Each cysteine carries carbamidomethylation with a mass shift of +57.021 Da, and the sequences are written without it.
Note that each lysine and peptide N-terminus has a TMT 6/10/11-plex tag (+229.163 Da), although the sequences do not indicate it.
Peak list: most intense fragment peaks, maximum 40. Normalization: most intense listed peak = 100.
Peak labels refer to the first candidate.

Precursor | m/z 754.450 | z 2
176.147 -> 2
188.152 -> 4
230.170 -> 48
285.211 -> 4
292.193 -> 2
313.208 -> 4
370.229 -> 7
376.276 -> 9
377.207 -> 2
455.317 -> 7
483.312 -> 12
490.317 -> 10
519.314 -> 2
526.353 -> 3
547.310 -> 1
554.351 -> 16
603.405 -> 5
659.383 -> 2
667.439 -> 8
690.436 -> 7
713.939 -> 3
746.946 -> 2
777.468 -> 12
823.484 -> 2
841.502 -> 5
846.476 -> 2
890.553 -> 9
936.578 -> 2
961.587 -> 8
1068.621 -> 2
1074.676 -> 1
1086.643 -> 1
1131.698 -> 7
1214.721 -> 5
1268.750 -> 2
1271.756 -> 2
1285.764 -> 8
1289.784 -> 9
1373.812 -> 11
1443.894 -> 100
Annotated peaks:
230.170: cleaved tag
370.229: b2-CH4SO
376.276: y1
377.207: b1
483.312: b3-CH4SO
490.317: y2
519.314: a3
547.310: b3
554.351: b4-CH4SO
603.405: y3
667.439: b5-CH4SO
690.436: y4
777.468: y5
841.502: b7-CH4SO
890.553: y6
961.587: y7
1068.621: b9-CH4SO
1074.676: y8
1131.698: y9
Assignment: M[Oxidation]GLALSSLNK
Certainty: almost certain, 99%
PTMs: oxidation on M1
Elemental formula: C60[13C]8H120N14[15N]2O19S
Theoretical neutral mass: 1506.8845 Da
Backbone bonds with an ion: 9 of 9
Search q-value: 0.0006

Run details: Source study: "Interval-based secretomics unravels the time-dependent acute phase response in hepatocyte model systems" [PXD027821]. The sample under study is from Homo sapiens. Protease for the digest: trypsin. MS/MS acquired on Q Exactive.